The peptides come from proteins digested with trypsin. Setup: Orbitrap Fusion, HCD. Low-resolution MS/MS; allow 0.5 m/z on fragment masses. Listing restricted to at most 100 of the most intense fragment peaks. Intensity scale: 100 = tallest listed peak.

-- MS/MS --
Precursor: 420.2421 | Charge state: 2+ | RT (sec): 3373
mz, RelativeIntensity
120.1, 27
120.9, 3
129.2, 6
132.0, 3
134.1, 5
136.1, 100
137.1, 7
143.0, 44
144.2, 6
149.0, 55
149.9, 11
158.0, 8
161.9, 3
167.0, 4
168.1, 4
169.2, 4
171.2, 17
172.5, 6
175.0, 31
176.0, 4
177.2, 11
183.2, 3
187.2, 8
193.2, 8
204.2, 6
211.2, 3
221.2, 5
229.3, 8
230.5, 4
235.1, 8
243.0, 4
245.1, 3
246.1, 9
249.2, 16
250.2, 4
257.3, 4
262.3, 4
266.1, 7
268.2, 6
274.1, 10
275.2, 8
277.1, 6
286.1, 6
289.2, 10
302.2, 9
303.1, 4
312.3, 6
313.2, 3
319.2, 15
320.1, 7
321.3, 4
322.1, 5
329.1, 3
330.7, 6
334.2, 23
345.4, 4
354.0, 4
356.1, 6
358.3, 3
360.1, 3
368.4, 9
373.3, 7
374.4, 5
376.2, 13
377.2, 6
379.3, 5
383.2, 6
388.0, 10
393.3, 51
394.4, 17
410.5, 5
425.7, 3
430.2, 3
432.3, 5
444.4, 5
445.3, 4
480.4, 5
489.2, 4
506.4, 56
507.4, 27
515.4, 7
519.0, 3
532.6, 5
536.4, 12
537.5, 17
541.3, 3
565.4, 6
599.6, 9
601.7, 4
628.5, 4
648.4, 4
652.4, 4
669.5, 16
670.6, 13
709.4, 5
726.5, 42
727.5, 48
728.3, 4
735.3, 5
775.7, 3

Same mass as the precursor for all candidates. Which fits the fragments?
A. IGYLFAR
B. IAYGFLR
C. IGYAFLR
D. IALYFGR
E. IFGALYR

(A)

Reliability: 0.99
Annotated peaks:
mz,ion
120.1,immonium F
136.1,immonium Y
171.2,b2
175.0,y1
246.1,y2
334.2,b3
376.2,y3-17
393.3,y3
394.4,y3 M+1
506.4,y4
652.4,y5-17
669.5,y5
709.4,y6-17
726.5,y6